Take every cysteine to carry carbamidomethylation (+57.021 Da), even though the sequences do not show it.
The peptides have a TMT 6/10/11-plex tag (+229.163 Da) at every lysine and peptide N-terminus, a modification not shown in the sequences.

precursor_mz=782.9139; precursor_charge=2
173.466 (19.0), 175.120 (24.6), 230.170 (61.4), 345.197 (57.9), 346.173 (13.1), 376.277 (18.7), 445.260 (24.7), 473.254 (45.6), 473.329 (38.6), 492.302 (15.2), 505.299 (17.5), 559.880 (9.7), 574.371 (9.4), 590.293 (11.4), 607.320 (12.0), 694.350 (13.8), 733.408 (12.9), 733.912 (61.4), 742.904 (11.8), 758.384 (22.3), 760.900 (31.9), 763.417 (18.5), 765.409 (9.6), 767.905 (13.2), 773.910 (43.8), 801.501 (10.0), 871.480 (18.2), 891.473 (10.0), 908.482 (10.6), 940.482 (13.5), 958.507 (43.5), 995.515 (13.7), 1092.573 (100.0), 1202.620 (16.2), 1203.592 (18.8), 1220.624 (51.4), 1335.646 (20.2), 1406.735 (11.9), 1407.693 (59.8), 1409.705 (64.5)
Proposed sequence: DQPSTLSPFTSR
Est. probability: 99%
Modifications: only the fixed ones
Molecular formula: C65[13C]4H110N17[15N]O23
Monoisotopic mass: 1563.8096 Da
Share of listed intensity explained: 57%
Backbone bonds with an ion: 9 of 11
From protein: Pherophorin domain-containing protein (CHLRE_02g081700v5, A0A2K3E0K4)
Protein's organism: Chlamydomonas reinhardtii
Residues the ladder does not order: P8-F9, T10-S11
Assignments:
* 175.120 = y1
* 230.170 = cleaved tag
* 345.197 = b1
* 346.173 = y3-NH3
* 445.260 = a2
* 473.254 = b2
* 590.293 = y5-NH3
* 607.320 = y5
* 694.350 = y6
* 758.384 = b5
* 773.910 = precursor-H2O^2
* 871.480 = b6
* 908.482 = y8
* 940.482 = b7-H2O
* 958.507 = b7
* 995.515 = y9
* 1092.573 = y10
* 1202.620 = b9
* 1203.592 = y11-NH3
* 1220.624 = y11

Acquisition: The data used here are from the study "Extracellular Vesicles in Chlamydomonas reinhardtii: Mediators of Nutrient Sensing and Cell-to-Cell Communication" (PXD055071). The specimen is from Chlamydomonas reinhardtii. Conditions of this sample: material: extracellular vesicles from culture medium. Cleaved with trypsin. Data were collected with HCD fragmentation on Orbitrap Fusion.